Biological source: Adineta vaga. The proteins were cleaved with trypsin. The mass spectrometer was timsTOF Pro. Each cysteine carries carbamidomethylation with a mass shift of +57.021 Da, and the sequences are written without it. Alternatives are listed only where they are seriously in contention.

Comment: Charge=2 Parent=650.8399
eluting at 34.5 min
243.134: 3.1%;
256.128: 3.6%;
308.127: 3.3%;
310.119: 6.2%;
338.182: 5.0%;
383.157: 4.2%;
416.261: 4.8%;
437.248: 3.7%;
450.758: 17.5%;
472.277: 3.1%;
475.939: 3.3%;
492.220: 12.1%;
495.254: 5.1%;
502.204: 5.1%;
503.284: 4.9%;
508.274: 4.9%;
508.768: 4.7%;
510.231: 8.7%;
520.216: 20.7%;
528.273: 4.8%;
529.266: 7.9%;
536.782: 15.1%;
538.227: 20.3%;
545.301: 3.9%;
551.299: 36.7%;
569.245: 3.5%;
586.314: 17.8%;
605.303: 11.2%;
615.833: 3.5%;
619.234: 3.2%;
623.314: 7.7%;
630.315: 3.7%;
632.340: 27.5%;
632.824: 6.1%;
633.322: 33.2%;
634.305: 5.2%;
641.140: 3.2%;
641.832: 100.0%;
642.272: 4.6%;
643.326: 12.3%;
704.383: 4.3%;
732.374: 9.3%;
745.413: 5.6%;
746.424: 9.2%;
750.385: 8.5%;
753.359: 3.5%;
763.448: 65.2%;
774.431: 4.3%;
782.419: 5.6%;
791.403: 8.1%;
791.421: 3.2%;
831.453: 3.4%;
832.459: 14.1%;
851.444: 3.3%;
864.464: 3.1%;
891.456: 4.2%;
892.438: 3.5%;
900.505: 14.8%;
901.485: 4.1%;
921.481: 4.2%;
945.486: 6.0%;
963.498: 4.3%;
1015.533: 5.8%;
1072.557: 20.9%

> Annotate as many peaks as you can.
{"338.182": "y2", "437.248": "y3", "551.299": "y4", "763.448": "y6", "900.505": "y7", "450.758": "y7^2+", "1015.533": "y8", "508.274": "y8^2+", "1072.557": "y9", "536.782": "y9^2+", "586.314": "y10^2+", "538.227": "b5", "750.385": "b7", "963.498": "b9", "746.424": "y6-17", "528.273": "y9-17^2+", "383.157": "b4-18", "520.216": "b5-18", "732.374": "b7-18", "945.486": "b9-18", "510.231": "a5", "641.832": "precursor-18^2+"}

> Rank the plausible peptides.
EVGDHLVNVYR - secure